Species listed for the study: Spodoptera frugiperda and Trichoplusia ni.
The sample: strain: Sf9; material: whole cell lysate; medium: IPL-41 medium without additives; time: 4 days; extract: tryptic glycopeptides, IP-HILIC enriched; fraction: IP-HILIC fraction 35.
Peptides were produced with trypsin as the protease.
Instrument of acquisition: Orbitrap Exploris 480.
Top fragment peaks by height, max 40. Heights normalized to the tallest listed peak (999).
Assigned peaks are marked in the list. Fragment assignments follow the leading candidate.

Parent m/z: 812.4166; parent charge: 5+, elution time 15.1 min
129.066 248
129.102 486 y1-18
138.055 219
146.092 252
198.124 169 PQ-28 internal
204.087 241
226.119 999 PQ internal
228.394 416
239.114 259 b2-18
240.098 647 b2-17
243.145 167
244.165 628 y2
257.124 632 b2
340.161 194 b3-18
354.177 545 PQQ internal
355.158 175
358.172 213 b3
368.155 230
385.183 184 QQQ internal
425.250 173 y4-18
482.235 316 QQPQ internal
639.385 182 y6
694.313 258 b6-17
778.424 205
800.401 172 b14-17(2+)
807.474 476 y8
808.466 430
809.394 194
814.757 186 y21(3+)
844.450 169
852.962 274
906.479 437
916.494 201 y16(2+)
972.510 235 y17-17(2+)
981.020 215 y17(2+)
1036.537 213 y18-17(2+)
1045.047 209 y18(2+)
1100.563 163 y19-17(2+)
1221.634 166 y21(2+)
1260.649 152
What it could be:
1) QQTPQQPQAKPQQQPQQQQ[Deamidated]QQQQQQQKPAPVAQPK [very weak]
2) QQTPQQPQAKPQQQPQQQQQQ[Deamidated]QQQQQKPAPVAQPK [very weak]
3) QQTPQQPQAKPQQQPQQQQQQQQQQ[Deamidated]QKPAPVAQPK [very weak]
4) QQTPQQPQAKPQQQPQQQQQQQQ[Deamidated]QQQKPAPVAQPK [very weak]
The doubt is over which residue is modified.
Neutral mass: 4057.047 Da